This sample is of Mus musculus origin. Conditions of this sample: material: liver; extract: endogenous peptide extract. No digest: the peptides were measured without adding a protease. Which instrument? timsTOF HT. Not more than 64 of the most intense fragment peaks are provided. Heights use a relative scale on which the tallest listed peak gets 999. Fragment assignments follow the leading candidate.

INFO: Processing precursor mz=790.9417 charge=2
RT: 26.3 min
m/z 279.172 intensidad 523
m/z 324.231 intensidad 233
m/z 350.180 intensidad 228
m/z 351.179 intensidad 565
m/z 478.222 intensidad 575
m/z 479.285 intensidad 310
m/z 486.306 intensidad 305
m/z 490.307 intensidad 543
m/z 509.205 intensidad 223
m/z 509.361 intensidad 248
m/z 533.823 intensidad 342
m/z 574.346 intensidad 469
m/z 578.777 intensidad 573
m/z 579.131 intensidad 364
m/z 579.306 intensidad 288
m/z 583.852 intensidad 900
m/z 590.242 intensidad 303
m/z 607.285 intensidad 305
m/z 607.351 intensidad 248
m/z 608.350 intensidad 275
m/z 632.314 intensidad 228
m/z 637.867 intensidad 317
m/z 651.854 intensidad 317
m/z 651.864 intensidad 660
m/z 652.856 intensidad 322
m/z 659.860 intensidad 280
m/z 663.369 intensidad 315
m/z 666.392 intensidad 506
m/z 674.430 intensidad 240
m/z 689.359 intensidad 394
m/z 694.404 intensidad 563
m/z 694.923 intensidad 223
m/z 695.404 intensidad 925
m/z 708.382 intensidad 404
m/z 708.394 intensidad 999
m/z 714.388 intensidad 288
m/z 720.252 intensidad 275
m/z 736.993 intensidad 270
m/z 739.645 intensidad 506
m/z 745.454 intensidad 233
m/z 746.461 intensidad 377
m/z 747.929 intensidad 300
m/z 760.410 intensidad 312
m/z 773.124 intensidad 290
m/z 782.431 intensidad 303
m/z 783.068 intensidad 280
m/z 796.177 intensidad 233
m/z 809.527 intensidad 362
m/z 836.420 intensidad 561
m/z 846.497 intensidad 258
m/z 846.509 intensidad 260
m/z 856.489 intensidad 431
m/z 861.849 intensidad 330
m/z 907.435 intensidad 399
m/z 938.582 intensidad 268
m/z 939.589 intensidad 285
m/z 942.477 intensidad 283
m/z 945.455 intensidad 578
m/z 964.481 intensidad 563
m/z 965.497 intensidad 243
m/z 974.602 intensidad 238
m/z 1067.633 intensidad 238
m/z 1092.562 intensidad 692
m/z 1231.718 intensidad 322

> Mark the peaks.
y2 +LF = 279.172, y6 = 674.430, y7 +A = 745.454, y8 +T = 846.509, y9 +K = 974.602, y11 +QE = 1231.718, b4 = 478.222, b7 +EKT = 836.420, b8 +A = 907.435, b9 +G = 964.481, b10 +K = 1092.562, b12^2 +PI = 651.854, b13^2 +L = 708.394, y9-NH3^2 = 479.285, y11-H2O^2 = 607.351, b5-NH3 = 590.242, precursor-NH3^2 = 782.431

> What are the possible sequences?
SYVQEKTAGKPILF
Estimated probability: 99%
Not ruled out: n/a

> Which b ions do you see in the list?
b4, b7, b8, b9, b10, b12 and b13.

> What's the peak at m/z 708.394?
The peak at m/z 708.394 belongs to b13^2, i.e. the first 13 residues (SYVQEKTAGKPIL), charge 2+.